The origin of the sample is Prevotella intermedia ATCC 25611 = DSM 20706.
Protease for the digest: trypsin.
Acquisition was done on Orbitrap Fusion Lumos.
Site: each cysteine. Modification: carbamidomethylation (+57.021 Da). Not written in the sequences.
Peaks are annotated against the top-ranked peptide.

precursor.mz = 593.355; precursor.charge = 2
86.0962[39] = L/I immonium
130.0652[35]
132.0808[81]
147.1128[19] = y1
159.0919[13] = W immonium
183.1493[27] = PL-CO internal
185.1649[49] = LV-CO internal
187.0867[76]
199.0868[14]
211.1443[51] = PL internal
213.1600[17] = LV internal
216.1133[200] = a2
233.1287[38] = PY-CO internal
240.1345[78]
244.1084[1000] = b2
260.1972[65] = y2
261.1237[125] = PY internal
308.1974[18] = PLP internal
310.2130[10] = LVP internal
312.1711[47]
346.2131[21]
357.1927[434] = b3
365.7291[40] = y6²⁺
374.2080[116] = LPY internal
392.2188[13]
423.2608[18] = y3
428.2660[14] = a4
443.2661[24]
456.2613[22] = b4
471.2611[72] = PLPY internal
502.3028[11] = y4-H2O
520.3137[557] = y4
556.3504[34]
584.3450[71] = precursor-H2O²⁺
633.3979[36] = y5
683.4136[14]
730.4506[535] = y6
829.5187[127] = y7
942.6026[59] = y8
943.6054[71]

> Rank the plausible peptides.
GWLVPLPYIK (99%)

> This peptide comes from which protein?
DUF4827 domain-containing protein (PI172_1977, A0AAD1BLT9), residues 180 to 189 (not unique: other genes encoding it, 13).

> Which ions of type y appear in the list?
y1, y2, y3, y4, y5, y6, y7 and y8.